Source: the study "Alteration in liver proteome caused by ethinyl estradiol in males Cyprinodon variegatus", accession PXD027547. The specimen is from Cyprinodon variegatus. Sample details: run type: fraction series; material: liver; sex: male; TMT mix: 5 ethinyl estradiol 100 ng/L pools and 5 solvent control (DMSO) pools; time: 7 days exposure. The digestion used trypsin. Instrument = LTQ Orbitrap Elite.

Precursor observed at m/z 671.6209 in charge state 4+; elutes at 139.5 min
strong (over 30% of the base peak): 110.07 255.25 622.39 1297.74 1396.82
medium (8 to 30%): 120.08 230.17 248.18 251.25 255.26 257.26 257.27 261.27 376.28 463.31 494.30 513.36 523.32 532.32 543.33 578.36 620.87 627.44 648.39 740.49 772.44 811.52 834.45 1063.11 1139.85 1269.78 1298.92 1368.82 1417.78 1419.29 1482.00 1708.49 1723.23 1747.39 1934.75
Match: [TMT6plex]-GVHVPGSPFQFTVGPLGEGGASK[TMT6plex]
Match probability: 90%
Modified residues: a TMT 6/10/11-plex tag on the N-terminus and a TMT 6/10/11-plex tag on K23; Elemental formula: C117[13C]8H193N29[15N]2O34; Theoretical neutral mass: 2682.4535 Da; Precursor error: +0.4 ppm; Share of listed intensity explained: 29%; Source protein: Filamin-B-like (A0A3Q2DPS8); Residues: 1959-1981; Species: Cyprinodon variegatus; Precursor neutral mass: 2682.454 Da
Peak annotations: Imm-H 110.07, Imm-F 120.08, intact tag 230.17, y1 376.28, y2 463.31, b3 523.32, b4 622.39, y5 648.39, y7 834.45